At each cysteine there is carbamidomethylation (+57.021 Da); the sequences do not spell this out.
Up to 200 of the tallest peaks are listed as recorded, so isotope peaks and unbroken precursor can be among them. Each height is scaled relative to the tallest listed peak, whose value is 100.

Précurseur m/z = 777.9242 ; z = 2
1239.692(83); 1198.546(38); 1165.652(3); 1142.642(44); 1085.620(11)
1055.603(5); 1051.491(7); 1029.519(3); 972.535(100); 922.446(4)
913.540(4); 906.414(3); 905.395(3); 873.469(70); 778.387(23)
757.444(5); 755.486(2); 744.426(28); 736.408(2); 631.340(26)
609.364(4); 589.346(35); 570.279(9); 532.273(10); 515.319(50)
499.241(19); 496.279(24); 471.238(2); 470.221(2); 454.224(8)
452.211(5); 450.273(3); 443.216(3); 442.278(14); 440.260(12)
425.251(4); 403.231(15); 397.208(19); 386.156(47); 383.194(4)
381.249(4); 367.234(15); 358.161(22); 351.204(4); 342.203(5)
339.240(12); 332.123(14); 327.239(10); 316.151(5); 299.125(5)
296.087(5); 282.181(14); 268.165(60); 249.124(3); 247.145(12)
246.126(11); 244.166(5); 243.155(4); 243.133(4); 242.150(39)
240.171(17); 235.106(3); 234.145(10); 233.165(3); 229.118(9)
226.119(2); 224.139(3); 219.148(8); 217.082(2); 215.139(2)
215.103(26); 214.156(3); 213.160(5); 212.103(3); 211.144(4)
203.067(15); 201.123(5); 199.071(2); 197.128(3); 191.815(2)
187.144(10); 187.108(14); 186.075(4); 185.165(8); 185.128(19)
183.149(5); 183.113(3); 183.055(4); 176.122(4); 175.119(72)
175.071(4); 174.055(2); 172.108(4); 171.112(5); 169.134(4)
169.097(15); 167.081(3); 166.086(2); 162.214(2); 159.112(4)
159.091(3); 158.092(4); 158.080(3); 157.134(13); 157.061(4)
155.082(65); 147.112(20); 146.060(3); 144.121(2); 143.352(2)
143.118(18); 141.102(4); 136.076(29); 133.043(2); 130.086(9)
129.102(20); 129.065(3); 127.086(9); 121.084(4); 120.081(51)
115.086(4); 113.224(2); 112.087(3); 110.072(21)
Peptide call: SDLPGIVEIVELDR
How sure: firm, 99%
PTMs: none | Elemental formula: C68H115N17O24 | Calculated mass: 1553.8301 Da | Mass error: +2.4 ppm | Bond coverage: 11 of 13 | Precursor neutral mass: 1553.834 Da
Assignments:
ion	m/z
y1	175.119
y3	403.231
y4	532.273
y5	631.340
y6	744.426
y7	873.469
y8	972.535
y9	1085.620
y10	1142.642
y11	1239.692
b2	203.067
b3	316.151
b5	470.221
y1-NH3	158.092
b5-H2O	452.211
a2	175.071
internal LPG	268.165
internal IVE	342.203
internal ELD	358.161
internal PGIV	367.234
internal LPGI	381.249
internal DLPG	383.194
internal PGIVE	496.279
internal PGIVEI	609.364
imm(R-NH3)	112.087
y1 iso1	176.122

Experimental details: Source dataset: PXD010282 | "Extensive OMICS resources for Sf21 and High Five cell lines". The study covers Spodoptera frugiperda and Trichoplusia ni. The sample: strain: Sf21; material: cells; extract: tryptic peptides, high pH reversed-phase prefractionated; method: MaxQuant Andromeda peak list, HCD FTMS. Digestion enzyme: trypsin. Fragments with a clear isotope pattern were recalculated as singly charged ions.